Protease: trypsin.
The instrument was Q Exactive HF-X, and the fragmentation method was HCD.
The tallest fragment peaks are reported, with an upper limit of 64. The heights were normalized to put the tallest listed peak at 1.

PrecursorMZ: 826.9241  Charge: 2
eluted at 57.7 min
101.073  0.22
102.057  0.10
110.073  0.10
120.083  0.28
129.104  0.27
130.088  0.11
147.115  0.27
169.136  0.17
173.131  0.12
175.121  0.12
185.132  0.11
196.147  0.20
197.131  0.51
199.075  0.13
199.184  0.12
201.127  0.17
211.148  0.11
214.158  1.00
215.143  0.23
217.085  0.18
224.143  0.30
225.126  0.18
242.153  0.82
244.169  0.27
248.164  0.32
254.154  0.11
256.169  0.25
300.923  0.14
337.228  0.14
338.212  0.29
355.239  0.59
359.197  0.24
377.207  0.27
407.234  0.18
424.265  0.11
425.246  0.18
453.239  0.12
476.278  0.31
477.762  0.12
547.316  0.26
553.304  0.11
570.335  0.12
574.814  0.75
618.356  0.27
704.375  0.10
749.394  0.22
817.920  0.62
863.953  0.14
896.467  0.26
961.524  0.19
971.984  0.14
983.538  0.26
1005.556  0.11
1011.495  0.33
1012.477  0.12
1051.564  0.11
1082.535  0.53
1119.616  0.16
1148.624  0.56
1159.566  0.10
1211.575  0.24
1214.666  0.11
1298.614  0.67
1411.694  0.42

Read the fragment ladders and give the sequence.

Precursor record: m/z 826.9241 | charge 2+ | neutral mass 1651.834 Da.

Start at 19.018 (water plus a proton) and follow the y series from the C-terminus:
y1 147.115: +128.097 = K
y2 248.164: +101.049 = T
y3 377.207: +129.043 = E
y4 476.278: +99.071 = V
y5 547.316: +71.038 = A
y6 618.356: +71.040 = A
y7 749.394: +131.038 = M
y8 896.467: +147.073 = F
y9 1011.495: +115.028 = D
y10 1082.535: +71.040 = A
y11 1211.575: +129.040 = E
y12 1298.614: +87.039 = S
y13 1411.694: +113.080 = L/I
From the final y ion to the whole peptide (MH+): 241.15 = a gap that fits L/I + Q (order open)

For the b series, read from the N-terminus and start from a proton (1.007):
b2 242.153: +241.146 = a gap that fits L/I + Q (order open)
b3 355.239: +113.086 = L/I

So far the sequence reads [241.146 Da]LSEADFMAAVETK, with masses in place of the unread parts. L stands for leucine or isoleucine, which have the same mass.

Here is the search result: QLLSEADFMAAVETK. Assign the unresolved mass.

241.146: QL, 241.143 by calculation
Peptide mass: 1651.813 Da (calculated).

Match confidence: secure, 99%
Ions assigned:
101.073	a1
102.057	imm(E)
120.083	imm(F)
129.104	y1-H2O
130.088	y1-NH3
147.115	y1
173.131	internal LS-CO
199.075	internal SE-H2O
201.127	internal LS
214.158	a2
217.085	internal SE
224.143	b2-H2O
225.126	b2-NH3
242.153	b2
248.164	y2
337.228	b3-H2O
338.212	b3-NH3
355.239	b3
359.197	y3-H2O
377.207	y3
424.265	b4-H2O
425.246	b4-NH3
476.278	y4
547.316	y5
553.304	b5-H2O
618.356	y6
749.394	y7
817.920	precursor-H2O²⁺
896.467	y8
1011.495	y9
1082.535	y10
1159.566	b11-H2O
1211.575	y11
1298.614	y12
1411.694	y13